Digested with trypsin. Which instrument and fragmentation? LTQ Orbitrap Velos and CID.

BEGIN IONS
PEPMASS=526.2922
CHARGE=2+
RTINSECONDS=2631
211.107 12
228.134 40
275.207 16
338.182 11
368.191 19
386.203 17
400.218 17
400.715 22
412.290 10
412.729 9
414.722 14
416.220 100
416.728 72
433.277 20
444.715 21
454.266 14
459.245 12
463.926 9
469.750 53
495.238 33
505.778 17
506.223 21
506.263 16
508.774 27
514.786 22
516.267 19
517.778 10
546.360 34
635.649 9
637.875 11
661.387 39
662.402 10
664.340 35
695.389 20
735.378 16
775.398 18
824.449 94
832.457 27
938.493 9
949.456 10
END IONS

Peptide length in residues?
It has 9 residues.

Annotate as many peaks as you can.
211.107 b2-NH3
228.134 b2
275.207 y2
412.729 y7++
433.277 y4
469.750 y8++
506.223 b4
517.778 precursor-NH3++
546.360 y5
661.387 y6
824.449 y7
938.493 y8

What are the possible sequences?
LNYDITGKK, probability 0.99

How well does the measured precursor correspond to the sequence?
Theoretical m/z = 526.2928, thus error = -1.1 ppm.

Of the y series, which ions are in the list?
y2, y4, y5, y6, y7 and y8.